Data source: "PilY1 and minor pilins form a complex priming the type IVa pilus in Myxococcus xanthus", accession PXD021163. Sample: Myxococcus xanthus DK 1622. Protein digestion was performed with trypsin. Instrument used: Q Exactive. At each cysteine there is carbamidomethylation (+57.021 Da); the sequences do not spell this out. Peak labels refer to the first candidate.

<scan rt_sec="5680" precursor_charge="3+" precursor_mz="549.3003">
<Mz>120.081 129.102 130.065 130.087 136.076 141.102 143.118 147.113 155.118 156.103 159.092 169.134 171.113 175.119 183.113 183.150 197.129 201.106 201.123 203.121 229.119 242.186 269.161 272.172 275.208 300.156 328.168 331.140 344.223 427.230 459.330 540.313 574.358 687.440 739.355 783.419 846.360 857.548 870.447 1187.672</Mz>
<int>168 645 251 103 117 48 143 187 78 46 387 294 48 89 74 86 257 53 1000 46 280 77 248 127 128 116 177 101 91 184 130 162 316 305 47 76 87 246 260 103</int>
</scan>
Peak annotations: 129.102 is y1-H2O+, 130.087 is y1-NH3+, 147.113 is y1+, 159.092 is W immonium, 201.106 is a2+, 275.208 is y2+, 300.156 is int. LDA, 328.168 is b3+, 331.140 is int. SGW, 344.223 is y6++, 459.330 is y4+, 574.358 is y5+, 687.440 is y6+, 846.360 is b8+, 857.548 is y8+, 1187.672 is y11+
Possible identities: {"MPVMSGWGLLDALKK": "99%"}
Modifications: none
Elemental formula: C75H124N18O19S2
Calculated monoisotopic mass: 1644.8732 Da
Explained intensity: 43%
Bonds covered: 9 of 14
From protein: Response regulator (MXAN_1378, Q1DCI8)
Location: 55-69
Taxon: Myxococcus xanthus
Order not shown by the fragments: M1-V3, S5-W7, A12-L13
Likely also present: DISGWISAHL/2 at m/z 549.78, with 229.119 is b2+, 269.161 is y2+, 427.230 is y4+, 540.313 is y5+, 783.419 is y7+, 870.447 is y8+